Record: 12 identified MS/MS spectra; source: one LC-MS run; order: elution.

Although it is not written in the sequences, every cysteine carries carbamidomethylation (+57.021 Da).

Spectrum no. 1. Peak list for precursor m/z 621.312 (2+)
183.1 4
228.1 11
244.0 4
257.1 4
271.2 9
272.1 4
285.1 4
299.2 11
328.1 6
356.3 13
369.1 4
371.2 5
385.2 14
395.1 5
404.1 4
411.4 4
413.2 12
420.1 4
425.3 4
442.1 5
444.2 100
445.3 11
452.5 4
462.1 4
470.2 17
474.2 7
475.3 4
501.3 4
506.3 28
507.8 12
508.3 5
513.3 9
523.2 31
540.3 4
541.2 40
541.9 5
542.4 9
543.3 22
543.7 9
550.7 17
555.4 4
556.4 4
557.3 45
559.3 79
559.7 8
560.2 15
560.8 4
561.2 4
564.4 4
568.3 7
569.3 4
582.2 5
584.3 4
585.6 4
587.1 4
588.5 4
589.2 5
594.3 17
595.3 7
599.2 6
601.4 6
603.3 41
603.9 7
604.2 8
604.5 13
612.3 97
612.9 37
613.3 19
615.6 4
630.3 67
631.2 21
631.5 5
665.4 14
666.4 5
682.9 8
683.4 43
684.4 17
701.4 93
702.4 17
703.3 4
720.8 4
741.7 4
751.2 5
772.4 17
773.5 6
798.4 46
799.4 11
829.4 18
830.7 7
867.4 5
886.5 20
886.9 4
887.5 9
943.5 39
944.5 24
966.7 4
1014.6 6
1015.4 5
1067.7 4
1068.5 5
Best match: GVAAGGGAAADPATR
Confidence: secure
Alternatives: n/a
Labelled peaks: b3 228.1; a4 271.2; b4 299.2; b5 356.3; a6 385.2; b6 413.2; y4 444.2; y4 isotope 445.3; b7 470.2; y12++ 507.8; a8 513.3; b8-H2O 523.2; b8 541.2; y13++ 543.3; y5 559.3; b9-H2O 594.3; b9-H2O isotope 595.3; y6 630.3; y6 isotope 631.2; b10-H2O 665.4; b10-H2O isotope 666.4; b10 683.4; y7 701.4; y7 isotope 702.4; y8 772.4; y8 isotope 773.5; b11 798.4; b11 isotope 799.4; y9 829.4; a12 867.4; y10 886.5; y11 943.5; y11 isotope 944.5; y12 1014.6; y13-NH3 1068.5

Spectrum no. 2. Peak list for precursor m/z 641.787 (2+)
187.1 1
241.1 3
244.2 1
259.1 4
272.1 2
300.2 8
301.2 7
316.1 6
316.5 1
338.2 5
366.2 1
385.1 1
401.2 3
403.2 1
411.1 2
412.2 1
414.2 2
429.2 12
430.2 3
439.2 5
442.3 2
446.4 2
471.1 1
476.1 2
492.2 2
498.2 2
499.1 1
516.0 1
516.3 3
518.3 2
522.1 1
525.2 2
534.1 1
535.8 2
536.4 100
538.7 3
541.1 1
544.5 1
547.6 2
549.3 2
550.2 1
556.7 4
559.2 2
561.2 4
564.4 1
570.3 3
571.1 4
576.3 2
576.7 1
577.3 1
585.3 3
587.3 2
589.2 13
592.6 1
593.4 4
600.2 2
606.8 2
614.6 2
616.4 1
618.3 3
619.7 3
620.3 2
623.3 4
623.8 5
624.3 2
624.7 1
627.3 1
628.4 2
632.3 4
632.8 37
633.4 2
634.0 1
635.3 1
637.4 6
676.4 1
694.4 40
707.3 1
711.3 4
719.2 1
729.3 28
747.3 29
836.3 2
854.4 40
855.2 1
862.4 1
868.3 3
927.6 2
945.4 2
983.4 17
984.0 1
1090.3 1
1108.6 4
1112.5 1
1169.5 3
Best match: LGEECGTPTYR
Confidence: secure
Alternatives: n/a
Labelled peaks: b3 300.2; y2 338.2; a4 401.2; b4 429.2; b4 isotope 430.2; y3 439.2; y4 536.4; a5 561.2; y10++ 585.3; b5 589.2; a6 618.3; precursor-H2O++ 632.8; y5 637.4; y6 694.4; b7-H2O 729.3; b7 747.3; y7 854.4; b9 945.4; y8 983.4; b10 1108.6; y10 1169.5

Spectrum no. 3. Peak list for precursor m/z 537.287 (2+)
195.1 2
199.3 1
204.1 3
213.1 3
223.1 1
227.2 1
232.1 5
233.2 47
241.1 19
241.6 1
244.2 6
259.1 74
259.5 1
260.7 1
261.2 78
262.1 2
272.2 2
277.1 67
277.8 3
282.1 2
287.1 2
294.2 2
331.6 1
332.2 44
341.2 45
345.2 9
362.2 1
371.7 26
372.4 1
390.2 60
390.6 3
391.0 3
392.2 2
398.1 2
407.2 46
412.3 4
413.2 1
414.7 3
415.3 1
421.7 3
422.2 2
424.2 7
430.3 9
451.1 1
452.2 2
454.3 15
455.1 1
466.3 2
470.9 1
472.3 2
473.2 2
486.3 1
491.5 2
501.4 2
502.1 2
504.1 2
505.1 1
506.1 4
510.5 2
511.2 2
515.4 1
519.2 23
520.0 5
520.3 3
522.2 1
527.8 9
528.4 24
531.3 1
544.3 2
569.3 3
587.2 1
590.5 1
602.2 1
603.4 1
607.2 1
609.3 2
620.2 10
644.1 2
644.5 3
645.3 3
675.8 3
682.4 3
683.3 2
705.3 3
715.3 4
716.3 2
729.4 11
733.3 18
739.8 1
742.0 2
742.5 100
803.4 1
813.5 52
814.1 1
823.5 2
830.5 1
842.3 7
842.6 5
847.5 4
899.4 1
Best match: FLAPTNPASR
Confidence: secure
Alternatives: n/a
Labelled peaks: a2 233.2; b2 261.2; b3 332.2; y7++ 371.7; y8++ 407.2; y4 430.3; precursor-H2O++ 528.4; b6 644.5; y7 742.5; y8 813.5

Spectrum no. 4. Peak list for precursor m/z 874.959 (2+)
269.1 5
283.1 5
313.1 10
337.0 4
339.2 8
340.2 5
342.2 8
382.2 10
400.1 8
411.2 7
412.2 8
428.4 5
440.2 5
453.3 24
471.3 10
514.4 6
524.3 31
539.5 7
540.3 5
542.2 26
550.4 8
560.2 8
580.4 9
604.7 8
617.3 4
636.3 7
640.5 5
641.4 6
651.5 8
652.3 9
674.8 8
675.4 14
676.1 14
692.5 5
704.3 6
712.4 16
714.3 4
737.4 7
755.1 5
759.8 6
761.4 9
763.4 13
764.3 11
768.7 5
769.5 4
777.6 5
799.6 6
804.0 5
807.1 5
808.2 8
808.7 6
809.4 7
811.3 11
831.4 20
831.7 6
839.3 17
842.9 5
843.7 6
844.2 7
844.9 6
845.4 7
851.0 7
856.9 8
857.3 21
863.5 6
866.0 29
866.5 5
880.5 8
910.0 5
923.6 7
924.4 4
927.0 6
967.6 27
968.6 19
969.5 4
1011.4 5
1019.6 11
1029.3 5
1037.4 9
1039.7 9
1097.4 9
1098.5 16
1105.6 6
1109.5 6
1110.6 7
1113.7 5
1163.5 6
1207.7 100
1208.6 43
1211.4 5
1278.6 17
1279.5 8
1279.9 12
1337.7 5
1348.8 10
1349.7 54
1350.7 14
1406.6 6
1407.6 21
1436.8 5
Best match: AGLASAAPETPAAAASPAPK
Confidence: secure
Alternatives: n/a
Labelled peaks: b4 313.1; b5-H2O 382.2; b5 400.1; y4 412.2; b6-H2O 453.3; b6 471.3; a7 514.4; b7-H2O 524.3; b7 542.2; y7 641.4; y15++ 675.4; y8 712.4; precursor-H2O++ 866.0; y10 880.5; b12-H2O 1019.6; b12 1037.4; y12 1110.6; y13 1207.7; y13 isotope 1208.6; y14 1278.6; y14 isotope 1279.5; b16 1337.7; y15 1349.7; y15 isotope 1350.7; y16 1436.8

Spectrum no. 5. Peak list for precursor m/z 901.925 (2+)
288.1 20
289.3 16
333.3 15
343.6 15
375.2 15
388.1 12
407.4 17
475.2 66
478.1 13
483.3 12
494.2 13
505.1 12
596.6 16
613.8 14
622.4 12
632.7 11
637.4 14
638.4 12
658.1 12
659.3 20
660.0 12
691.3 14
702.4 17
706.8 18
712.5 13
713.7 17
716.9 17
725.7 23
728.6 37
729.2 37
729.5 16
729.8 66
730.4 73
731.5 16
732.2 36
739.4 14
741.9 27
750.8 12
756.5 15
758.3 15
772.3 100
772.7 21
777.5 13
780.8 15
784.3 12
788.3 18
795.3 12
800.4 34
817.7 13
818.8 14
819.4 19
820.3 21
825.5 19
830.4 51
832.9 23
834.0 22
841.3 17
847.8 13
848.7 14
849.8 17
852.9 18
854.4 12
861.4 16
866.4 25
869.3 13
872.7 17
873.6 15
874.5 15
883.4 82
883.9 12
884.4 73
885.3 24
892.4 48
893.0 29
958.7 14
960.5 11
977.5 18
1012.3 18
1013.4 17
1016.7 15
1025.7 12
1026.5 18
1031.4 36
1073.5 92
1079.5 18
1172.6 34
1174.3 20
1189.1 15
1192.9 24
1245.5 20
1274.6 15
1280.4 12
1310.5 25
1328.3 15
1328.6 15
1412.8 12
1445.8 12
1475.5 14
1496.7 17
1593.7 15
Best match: GAAASGDTVDDAPSISVGGR
Confidence: secure
Alternatives: n/a
Labelled peaks: y4 388.1; y5 475.2; y13++ 637.4; a9 702.4; b9 730.4; b9 isotope 731.5; y8 772.3; y9-H2O 825.5; precursor-H2O++ 893.0; b11 960.5; b12 1031.4; y11 1073.5; y12 1172.6; b15-H2O 1310.5; b15 1328.6; y15 1445.8; b17-H2O 1496.7

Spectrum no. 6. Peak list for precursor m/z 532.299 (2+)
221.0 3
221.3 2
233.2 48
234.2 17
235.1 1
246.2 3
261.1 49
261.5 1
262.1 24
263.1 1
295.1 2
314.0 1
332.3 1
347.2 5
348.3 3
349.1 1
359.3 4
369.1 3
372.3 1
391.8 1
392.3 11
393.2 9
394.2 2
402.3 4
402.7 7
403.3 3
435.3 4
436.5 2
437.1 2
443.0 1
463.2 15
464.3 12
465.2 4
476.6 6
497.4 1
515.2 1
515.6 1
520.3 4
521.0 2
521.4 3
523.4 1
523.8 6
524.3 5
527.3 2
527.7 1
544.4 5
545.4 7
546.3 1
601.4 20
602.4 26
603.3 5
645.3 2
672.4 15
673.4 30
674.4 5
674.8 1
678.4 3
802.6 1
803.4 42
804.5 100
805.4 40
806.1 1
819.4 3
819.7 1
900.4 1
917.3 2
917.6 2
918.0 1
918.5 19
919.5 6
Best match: FIMAGGQLVK
Confidence: secure
Alternatives: n/a
Labelled peaks: a2 233.2; y2 246.2; b2 261.1; y3 359.3; b3 392.3; y8++ 402.3; a4 435.3; b4 463.2; b5 520.3; y5-NH3 527.3; y5 544.4; y6 601.4; y7 672.4; y8 803.4; b9 917.3

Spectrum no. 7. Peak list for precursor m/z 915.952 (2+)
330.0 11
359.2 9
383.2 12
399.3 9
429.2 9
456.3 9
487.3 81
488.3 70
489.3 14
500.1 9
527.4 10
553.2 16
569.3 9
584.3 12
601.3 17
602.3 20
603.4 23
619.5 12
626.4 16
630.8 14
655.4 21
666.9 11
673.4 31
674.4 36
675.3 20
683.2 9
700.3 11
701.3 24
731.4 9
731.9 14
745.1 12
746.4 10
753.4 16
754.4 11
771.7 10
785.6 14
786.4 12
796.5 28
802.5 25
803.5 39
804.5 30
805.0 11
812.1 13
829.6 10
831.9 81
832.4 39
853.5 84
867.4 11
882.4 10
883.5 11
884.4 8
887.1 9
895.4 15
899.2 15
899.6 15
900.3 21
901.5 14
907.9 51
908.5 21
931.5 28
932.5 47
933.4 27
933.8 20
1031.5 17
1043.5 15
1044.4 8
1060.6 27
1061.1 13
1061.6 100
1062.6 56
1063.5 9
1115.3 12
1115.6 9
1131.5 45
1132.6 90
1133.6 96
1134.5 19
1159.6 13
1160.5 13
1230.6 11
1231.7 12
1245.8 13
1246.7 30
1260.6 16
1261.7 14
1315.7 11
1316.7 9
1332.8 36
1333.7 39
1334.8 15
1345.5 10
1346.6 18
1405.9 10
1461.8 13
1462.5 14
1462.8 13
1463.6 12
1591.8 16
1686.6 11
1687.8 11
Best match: AVAEESLAEEEADALRK
Confidence: secure
Alternatives: n/a
Labelled peaks: y3-NH3 399.3; y4 487.3; b5 500.1; b6-H2O 569.3; y5 602.3; y6-H2O 655.4; y6 673.4; b7 700.3; b8-H2O 753.4; y7 802.5; b9-H2O 882.4; b9 900.3; b9 isotope 901.5; precursor-NH3++ 907.9; y8 931.5; y9-NH3 1043.5; y9-NH3 isotope 1044.4; y9 1060.6; y10 1131.5

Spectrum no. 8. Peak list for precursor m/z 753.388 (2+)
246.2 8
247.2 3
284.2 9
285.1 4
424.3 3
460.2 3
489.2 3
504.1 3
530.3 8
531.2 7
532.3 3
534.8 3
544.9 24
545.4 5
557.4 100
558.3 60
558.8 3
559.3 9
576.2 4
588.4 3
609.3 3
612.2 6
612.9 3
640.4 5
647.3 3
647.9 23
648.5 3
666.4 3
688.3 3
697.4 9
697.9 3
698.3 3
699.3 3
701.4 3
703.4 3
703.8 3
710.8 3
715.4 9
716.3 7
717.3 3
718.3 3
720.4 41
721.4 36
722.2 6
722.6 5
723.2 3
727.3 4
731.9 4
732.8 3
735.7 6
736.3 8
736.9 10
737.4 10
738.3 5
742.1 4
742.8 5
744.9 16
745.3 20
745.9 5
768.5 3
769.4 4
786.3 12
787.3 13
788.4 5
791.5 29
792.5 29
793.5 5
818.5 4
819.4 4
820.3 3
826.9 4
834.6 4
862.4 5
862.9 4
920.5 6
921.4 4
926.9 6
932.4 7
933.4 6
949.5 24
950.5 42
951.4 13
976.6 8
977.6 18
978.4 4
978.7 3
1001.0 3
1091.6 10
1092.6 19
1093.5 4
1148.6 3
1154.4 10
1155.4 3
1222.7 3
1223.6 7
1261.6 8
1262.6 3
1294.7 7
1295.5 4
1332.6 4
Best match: LVAMDGQAYPTIAR
Confidence: secure
Alternatives: n/a
Labelled peaks: y2 246.2; b3 284.2; b5 530.3; y5 557.4; b7-H2O 697.4; y6-NH3 703.4; b7 715.4; y6 720.4; b8-NH3 769.4; b8 786.3; y7 791.5; b9-NH3 932.4; b9 949.5; y9 976.6; y10 1091.6; y11 1222.7

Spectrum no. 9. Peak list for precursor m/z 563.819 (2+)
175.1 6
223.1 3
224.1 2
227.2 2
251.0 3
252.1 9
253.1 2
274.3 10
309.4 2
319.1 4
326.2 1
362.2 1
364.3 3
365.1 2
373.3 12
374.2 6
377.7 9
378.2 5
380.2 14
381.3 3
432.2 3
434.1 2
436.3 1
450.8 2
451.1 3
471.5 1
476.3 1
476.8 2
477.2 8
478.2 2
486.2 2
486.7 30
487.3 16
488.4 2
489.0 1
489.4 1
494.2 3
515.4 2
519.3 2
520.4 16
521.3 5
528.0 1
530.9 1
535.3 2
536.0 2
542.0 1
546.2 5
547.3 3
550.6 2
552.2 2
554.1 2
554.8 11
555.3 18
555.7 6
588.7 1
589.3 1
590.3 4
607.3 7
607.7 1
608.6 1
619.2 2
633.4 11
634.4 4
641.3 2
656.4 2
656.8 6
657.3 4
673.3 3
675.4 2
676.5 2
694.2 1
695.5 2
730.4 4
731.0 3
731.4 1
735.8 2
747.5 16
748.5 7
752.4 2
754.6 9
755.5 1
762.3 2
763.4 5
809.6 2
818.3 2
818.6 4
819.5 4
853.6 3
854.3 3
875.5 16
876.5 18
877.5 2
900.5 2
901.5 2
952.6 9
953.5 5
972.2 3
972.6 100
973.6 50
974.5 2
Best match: GPPGANLFVVR
Confidence: secure
Alternatives: n/a
Labelled peaks: y1 175.1; b3 252.1; y2 274.3; y3 373.3; b5 380.2; b5 isotope 381.3; b6-NH3 477.2; b6-NH3 isotope 478.2; y9++ 486.7; y4 520.4; y4 isotope 521.3; precursor-H2O++ 554.8; b7-NH3 590.3; b7 607.3; y5 633.4; y5 isotope 634.4; y6 747.5; y6 isotope 748.5; b8 754.6; b8 isotope 755.5; y7 818.6; b9 853.6; y8 875.5; b10 952.6; b10 isotope 953.5; y9 972.6; y9 isotope 973.6

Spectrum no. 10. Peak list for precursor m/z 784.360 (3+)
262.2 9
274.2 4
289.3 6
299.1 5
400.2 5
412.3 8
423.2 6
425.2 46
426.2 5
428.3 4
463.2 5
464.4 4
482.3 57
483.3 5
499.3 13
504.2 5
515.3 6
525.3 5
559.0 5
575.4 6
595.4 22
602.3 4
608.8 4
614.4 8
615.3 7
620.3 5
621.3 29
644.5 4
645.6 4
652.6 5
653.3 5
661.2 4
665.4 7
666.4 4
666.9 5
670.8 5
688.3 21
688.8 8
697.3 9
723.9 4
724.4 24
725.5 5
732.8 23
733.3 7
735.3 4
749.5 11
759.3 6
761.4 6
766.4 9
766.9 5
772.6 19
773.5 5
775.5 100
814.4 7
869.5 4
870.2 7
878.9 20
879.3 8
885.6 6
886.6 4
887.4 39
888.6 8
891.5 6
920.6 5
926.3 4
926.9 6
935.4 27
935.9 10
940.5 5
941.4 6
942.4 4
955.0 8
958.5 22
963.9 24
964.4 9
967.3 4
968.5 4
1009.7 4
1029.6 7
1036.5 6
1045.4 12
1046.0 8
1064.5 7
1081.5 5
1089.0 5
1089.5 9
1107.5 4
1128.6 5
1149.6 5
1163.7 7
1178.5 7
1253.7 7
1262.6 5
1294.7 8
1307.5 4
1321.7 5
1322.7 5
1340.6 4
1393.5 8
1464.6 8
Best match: ISAQVDYNTDAGSAAYELGYSR
Confidence: secure
Alternatives: n/a
Labelled peaks: y2 262.2; b4 400.2; y3 425.2; y3 isotope 426.2; y4 482.3; y4 isotope 483.3; b5 499.3; y5 595.4; b6 614.4; b14-H2O++ 688.3; b14++ 697.3; y6 724.4; y6 isotope 725.5; b15++ 732.8; a7 749.5; b16++ 814.4; b17++ 878.9; y7 887.4; y7 isotope 888.6; b8 891.5; b18++ 935.4; y8-H2O 940.5; b19-H2O++ 955.0; y8 958.5; b19++ 963.9; y9 1029.6; b20++ 1045.4; b21++ 1089.0; b10-H2O 1089.5; b10 1107.5; b11 1178.5; b13 1322.7; b15 1464.6

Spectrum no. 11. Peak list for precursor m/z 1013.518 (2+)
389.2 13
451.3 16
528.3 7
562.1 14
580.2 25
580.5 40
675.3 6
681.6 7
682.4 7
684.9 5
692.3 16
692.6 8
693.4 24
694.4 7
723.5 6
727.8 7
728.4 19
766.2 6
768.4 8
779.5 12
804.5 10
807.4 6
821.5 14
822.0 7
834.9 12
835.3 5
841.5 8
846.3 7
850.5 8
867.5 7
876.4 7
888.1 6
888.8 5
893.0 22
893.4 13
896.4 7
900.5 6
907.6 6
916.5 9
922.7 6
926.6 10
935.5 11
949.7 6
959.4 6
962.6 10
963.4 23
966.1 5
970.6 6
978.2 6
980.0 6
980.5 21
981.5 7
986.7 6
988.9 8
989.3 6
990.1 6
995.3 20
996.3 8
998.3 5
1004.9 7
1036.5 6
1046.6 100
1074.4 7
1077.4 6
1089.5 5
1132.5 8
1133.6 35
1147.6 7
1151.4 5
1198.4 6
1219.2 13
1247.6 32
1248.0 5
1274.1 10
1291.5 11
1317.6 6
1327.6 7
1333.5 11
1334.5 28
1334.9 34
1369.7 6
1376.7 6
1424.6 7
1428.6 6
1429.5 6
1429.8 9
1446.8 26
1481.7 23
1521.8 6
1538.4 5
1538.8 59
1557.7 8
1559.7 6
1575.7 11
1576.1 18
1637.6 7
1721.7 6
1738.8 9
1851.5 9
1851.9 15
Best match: LQFVGFSNSPQQIEYIR
Confidence: secure
Alternatives: n/a
Labelled peaks: b3 389.2; y3 451.3; b5-NH3 528.3; y4 580.5; b6 692.3; y5 693.4; y5 isotope 694.4; b7 779.5; y6-NH3 804.5; y6 821.5; b8-NH3 876.4; y15++ 893.0; b8 893.4; y7 949.7; b9-H2O 962.6; b9-NH3 963.4; b9 980.5; b9 isotope 981.5; y8 1046.6; b10 1077.4; y9 1133.6; y10 1247.6; y11-NH3 1317.6; b12 1333.5; y11 1334.9; b13-NH3 1429.8; b13 1446.8; y12 1481.7; y13-NH3 1521.8; y13 1538.8; b14-H2O 1557.7; b14 1575.7; b15-NH3 1721.7; b15 1738.8; b16 1851.9

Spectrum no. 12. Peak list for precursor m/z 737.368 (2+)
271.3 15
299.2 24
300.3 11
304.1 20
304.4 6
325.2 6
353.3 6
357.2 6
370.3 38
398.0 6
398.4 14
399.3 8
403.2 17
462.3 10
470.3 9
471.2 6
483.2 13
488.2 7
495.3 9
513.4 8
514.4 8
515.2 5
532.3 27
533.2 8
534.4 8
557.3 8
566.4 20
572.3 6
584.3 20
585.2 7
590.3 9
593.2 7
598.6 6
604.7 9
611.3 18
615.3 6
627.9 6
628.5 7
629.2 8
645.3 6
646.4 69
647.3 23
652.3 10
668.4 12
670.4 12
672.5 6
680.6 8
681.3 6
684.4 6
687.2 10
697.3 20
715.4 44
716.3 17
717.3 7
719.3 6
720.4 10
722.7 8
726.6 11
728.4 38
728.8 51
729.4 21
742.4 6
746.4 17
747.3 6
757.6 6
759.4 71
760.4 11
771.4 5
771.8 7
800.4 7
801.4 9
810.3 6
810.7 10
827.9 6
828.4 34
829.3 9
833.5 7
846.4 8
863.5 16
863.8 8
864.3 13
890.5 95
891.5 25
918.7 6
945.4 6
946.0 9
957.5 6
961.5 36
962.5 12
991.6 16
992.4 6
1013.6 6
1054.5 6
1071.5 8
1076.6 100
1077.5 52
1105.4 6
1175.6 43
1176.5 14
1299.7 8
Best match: GLGAVDAMLNEVER
Confidence: secure
Alternatives: n/a
Labelled peaks: a4 271.3; b4 299.2; y2 304.1; a5 370.3; b5 398.4; y3 403.2; b6-H2O 495.3; b6 513.4; y4-H2O 514.4; y4 532.3; y4 isotope 533.2; b7-H2O 566.4; b7 584.3; b7 isotope 585.2; y5 646.4; y5 isotope 647.3; y12++ 652.3; b8-H2O 697.3; b8 715.4; b8 isotope 716.3; precursor-H2O++ 728.8; y6-NH3 742.4; y6 759.4; y6 isotope 760.4; b9 828.4; b9 isotope 829.3; y7 890.5; y7 isotope 891.5; y8 961.5; y8 isotope 962.5; b11-NH3 1054.5; b11 1071.5; y9 1076.6; y9 isotope 1077.5; y10 1175.6; y10 isotope 1176.5; b13 1299.7

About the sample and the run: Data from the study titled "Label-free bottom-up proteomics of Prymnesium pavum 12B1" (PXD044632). Source organism: Prymnesium parvum. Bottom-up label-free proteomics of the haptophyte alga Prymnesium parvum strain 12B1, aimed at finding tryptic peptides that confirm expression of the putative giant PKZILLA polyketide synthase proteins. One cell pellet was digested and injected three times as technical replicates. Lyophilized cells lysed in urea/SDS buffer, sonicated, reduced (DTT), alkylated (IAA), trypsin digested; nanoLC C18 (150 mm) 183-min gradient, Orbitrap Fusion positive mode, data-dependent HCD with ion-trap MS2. Recorded for this sample: strain: 12B1; material: lyophilized cell pellet; extract: tryptic peptides (urea/SDS lysate). The peptides result from digestion with trypsin. Run on Orbitrap Fusion, fragmented with CID. The fragment scans are low resolution (about ±0.5 m/z).